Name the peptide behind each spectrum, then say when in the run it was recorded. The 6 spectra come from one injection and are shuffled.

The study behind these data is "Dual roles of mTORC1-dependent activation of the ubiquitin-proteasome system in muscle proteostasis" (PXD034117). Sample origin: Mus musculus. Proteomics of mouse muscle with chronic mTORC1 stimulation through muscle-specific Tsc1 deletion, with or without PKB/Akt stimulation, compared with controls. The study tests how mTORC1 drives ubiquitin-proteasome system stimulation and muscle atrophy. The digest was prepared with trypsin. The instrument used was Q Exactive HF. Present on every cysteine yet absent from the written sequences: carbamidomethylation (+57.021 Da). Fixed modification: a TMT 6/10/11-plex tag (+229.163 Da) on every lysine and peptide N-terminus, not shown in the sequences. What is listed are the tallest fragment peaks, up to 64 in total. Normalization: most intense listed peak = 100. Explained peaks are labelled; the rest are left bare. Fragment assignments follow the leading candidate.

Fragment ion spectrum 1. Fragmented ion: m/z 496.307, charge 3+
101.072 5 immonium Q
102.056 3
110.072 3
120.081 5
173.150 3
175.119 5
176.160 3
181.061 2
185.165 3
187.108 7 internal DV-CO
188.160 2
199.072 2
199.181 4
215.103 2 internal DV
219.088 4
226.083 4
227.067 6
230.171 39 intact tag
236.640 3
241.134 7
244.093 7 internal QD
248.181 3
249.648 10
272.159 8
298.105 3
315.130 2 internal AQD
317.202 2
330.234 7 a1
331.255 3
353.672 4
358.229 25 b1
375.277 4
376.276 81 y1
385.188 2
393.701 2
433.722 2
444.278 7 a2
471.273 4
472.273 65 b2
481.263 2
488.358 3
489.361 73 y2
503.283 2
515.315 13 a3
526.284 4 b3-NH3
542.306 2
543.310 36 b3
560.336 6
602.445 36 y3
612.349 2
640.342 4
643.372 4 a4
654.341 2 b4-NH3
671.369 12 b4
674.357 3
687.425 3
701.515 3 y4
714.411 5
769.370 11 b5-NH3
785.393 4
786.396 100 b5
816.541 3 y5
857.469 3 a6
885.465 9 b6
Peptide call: QNAQDVLLK
Confidence: 0.99
Eluted at 47.4 min

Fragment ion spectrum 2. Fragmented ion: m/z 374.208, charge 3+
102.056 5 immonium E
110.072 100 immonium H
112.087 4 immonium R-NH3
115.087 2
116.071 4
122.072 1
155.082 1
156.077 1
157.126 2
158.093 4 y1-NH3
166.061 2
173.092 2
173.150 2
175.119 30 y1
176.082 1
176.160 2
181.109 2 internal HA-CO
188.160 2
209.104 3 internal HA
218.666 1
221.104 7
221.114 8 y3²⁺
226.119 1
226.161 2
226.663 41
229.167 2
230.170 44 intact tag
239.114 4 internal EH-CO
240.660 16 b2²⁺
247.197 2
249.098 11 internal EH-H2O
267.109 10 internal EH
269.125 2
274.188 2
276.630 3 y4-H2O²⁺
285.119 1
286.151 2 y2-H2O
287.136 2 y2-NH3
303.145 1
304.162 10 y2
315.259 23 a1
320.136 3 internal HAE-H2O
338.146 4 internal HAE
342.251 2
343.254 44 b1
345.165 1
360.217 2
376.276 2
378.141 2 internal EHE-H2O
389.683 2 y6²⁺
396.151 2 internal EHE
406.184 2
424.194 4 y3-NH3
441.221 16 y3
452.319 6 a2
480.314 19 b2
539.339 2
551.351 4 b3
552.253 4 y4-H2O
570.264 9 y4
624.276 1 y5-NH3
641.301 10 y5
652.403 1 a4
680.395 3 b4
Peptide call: LHAEHER
Confidence: 0.99
Eluted at 13.2 min

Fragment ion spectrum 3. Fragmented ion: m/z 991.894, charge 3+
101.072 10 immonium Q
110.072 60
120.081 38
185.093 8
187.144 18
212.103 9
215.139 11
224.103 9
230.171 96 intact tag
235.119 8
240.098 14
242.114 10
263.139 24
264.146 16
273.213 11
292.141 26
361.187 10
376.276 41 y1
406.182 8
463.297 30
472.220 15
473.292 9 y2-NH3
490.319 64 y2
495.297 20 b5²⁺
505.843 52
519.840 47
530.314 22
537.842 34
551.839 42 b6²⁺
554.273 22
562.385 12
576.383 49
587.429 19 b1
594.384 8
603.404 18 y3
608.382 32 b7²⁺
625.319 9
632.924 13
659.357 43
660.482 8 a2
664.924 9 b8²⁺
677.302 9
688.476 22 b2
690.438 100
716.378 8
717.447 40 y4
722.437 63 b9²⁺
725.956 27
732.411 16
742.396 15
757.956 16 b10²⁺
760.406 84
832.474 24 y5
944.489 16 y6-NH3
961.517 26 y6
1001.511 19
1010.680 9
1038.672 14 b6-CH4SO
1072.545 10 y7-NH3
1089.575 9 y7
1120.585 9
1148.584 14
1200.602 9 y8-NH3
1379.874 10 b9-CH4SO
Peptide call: KTPM[Oxidation]GIILDALEQQEDNINK
Confidence: 0.99
Eluted at 82.0 min

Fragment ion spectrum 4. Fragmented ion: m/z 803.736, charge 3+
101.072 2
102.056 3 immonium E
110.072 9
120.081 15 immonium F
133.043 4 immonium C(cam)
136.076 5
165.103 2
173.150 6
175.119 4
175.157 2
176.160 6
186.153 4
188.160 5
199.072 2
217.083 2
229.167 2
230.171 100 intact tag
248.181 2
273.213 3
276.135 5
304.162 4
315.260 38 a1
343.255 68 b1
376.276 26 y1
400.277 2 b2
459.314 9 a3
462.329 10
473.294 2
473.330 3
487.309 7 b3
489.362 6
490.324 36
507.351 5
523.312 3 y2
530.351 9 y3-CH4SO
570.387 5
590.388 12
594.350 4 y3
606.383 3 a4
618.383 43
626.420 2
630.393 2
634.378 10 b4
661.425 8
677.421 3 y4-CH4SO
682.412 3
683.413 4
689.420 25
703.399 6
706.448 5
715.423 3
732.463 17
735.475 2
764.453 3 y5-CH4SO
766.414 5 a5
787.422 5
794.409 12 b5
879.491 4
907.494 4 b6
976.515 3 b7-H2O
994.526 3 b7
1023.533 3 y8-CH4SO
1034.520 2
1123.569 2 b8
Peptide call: LGSFCLSEAGAGSDSFAM[Oxidation]K
Confidence: 0.99
Eluted at 67.5 min

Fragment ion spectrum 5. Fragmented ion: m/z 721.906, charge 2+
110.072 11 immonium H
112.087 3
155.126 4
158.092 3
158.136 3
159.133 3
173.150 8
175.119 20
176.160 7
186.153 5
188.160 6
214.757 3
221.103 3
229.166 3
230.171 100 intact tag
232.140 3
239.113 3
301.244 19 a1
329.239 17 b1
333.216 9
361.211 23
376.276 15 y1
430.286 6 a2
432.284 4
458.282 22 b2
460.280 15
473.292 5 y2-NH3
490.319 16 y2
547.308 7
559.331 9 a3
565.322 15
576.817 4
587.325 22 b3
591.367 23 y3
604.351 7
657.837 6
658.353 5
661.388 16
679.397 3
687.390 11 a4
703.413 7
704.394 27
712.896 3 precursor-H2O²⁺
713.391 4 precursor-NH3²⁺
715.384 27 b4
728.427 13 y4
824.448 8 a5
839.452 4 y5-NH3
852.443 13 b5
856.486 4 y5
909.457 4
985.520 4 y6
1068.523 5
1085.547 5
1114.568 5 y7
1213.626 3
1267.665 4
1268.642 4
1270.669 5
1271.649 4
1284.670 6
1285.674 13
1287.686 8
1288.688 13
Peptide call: VEEQHTNK
Confidence: 0.99
Eluted at 18.6 min

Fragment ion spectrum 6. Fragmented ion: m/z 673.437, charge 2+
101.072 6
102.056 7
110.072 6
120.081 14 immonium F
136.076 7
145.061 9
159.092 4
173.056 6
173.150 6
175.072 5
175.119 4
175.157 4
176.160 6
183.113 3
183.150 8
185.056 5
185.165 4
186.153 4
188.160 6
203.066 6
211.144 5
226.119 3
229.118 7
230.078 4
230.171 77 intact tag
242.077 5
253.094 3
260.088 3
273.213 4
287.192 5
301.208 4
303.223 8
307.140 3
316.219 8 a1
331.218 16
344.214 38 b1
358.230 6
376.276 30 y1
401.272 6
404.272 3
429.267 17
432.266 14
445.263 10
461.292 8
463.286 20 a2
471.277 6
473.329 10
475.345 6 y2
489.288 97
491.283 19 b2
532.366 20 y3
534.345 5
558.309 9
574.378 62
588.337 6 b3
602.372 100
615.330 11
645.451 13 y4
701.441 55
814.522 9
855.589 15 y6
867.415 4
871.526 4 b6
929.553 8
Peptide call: NFPIIGVK
Confidence: 0.99
Eluted at 73.0 min